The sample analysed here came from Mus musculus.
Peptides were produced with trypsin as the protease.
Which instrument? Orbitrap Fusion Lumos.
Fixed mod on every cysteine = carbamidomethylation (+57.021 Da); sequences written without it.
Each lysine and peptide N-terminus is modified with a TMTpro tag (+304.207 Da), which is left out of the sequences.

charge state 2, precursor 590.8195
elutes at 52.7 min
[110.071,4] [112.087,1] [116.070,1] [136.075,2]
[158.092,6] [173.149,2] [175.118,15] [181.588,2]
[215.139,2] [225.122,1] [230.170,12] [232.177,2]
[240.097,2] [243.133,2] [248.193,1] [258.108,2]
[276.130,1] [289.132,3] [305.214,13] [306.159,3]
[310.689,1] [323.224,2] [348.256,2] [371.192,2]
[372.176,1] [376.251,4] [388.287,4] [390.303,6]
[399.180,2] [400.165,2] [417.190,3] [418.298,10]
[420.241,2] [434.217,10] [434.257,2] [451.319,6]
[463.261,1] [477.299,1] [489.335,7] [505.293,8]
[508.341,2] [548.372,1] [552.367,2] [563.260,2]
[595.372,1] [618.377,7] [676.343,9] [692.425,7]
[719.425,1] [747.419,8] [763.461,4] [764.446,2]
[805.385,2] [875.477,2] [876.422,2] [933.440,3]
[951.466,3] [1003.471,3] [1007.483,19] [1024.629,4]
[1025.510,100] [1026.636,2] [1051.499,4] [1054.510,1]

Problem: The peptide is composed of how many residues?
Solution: 7 residues.

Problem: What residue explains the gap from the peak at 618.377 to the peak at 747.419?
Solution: A gap of 129.042 fits glutamate (E), residue mass 129.043.

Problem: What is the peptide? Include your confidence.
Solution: AELEQMR [99%]

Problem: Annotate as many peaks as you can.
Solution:
112.09  imm R-NH3
158.09  y1-NH3
175.12  y1
289.13  y2-NH3
305.21  cleaved tag
306.16  y2
348.26  a1
371.19  int(LEQ)
372.18  int(ELE)
376.25  b1
417.19  y3-NH3
434.22  y3
477.30  a2
505.29  b2
563.26  y4
618.38  b3
676.34  y5
719.43  a4
747.42  b4
805.39  y6
875.48  b5

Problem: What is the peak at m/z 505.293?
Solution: m/z 505.293 is b2: the first 2 residues (AE), charge 1+.

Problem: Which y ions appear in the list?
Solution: y1, y2, y3, y4, y5 and y6.

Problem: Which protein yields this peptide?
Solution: Liprin-alpha 1 (Ppfia1, B8QI33), residues 533 to 539.